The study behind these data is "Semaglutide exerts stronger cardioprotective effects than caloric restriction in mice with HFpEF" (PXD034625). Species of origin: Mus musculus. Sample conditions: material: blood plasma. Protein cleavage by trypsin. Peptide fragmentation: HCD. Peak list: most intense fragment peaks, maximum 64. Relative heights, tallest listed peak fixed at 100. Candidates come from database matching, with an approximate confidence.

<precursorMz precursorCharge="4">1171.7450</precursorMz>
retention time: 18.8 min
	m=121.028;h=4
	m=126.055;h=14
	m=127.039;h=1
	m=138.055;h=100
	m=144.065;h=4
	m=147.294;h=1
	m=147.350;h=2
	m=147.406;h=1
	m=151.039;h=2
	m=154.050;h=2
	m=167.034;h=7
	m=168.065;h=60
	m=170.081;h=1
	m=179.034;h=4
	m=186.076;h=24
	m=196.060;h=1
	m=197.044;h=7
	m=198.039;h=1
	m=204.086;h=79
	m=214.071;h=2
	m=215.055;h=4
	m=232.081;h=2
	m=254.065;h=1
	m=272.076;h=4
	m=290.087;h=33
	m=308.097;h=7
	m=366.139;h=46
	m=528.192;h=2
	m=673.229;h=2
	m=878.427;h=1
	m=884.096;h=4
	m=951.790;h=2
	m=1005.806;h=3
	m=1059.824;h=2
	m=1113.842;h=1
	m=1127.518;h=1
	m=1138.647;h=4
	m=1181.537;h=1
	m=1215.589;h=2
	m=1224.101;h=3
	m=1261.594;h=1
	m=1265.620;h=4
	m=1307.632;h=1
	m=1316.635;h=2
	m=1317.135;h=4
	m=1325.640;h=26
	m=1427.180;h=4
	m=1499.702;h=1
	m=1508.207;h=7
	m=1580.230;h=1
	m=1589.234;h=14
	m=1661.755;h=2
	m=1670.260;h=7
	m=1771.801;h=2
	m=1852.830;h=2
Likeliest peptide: unknown